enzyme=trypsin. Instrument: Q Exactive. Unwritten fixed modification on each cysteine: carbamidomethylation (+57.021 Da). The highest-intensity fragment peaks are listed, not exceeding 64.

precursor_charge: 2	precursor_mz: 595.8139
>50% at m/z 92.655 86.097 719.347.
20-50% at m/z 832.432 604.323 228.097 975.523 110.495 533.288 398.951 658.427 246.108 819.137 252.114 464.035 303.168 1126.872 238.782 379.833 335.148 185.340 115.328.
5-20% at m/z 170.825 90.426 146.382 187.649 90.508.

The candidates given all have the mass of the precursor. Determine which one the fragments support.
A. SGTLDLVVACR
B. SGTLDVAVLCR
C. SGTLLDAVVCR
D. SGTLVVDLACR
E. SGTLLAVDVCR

C, peptide SGTLLDAVVCR.

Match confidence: 0.99
Matched peaks: y2 = 335.15, y4 = 533.29, y5 = 604.32, y6 = 719.35, y7 = 832.43, b3 = 246.11, b3-H2O = 228.10, imm(L/I) = 86.10